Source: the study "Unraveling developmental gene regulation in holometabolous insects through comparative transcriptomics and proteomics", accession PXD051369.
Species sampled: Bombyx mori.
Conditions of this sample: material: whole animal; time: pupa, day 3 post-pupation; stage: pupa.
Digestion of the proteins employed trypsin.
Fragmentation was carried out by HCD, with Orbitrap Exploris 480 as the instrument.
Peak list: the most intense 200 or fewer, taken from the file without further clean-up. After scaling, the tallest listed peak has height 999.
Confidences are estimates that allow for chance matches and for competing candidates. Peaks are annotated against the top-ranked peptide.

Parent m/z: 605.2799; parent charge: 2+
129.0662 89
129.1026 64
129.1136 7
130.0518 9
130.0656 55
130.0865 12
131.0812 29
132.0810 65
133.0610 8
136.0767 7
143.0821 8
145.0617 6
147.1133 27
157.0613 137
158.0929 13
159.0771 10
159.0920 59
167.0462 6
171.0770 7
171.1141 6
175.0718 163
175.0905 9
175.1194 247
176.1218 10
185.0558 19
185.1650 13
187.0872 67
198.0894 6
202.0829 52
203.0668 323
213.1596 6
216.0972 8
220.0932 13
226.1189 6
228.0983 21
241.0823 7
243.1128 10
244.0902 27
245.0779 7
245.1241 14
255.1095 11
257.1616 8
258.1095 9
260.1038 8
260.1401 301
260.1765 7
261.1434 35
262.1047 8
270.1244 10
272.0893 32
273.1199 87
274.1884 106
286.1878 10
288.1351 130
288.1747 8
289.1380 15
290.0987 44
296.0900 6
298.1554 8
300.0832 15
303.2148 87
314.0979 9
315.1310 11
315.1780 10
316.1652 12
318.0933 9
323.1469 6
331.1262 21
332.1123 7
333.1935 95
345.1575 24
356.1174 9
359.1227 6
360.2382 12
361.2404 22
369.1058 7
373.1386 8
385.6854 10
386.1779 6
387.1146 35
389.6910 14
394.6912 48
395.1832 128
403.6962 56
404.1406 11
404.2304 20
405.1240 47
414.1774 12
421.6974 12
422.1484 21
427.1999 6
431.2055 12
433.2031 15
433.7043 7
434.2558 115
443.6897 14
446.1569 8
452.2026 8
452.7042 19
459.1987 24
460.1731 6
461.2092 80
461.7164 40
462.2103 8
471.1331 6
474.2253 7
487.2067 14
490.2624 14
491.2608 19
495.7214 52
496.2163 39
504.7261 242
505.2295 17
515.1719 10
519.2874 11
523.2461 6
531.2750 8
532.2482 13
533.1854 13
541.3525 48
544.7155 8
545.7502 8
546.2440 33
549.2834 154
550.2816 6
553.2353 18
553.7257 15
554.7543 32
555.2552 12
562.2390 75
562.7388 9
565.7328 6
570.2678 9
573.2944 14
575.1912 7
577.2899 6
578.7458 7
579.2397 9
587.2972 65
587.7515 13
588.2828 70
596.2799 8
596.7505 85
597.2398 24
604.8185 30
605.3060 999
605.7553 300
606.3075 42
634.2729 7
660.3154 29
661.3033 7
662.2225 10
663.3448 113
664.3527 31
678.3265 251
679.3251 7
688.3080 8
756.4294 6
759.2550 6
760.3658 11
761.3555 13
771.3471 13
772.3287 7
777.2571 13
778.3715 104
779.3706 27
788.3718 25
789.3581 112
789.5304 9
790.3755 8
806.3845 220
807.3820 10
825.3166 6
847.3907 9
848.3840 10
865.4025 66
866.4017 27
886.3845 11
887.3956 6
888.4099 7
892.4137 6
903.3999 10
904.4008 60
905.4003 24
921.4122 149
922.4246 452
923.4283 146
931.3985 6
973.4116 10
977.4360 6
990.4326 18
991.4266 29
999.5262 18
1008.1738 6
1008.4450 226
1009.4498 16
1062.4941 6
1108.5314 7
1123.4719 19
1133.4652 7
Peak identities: 129.11 -> imm R, 158.09 -> y1-NH3, 159.09 -> imm W, 175.12 -> y1, 176.12 -> y1 iso1, 260.14 -> a2, 261.14 -> a2 iso1, 270.12 -> b2-H2O, 286.19 -> y2-NH3, 288.14 -> b2, 289.14 -> b2 iso1, 303.21 -> y2, 345.16 -> b3, 389.69 -> y7(2+), 414.18 -> b4-H2O, 433.20 -> y8(2+), 433.70 -> y8(2+) iso1, 519.29 -> y4, 545.75 -> y10-H2O(2+), 546.24 -> y10-NH3(2+), 554.75 -> y10(2+), 555.26 -> y10(2+) iso1, 596.28 -> prec-H2O(2+), 663.34 -> y6, 664.35 -> y6 iso1, 760.37 -> y7-H2O, 778.37 -> y7, 779.37 -> y7 iso1, 847.39 -> y8-H2O, 848.38 -> y8-NH3, 865.40 -> y8, 866.40 -> y8 iso1, 922.42 -> y9, 923.43 -> y9 iso1
Match: TWGSN(deam)GSSEKR - 99%
PTMs: deamidation on N5
Formula: C49H76N16O20
Precursor mass error: +2.5 ppm
Explained intensity: 24%
Backbone bonds with an ion: 8 of 10
Source protein: 30K protein 14 (119628327, H9B447)
Residues: 363-373
Species: Bombyx mori
Precursor neutral mass: 1208.545 Da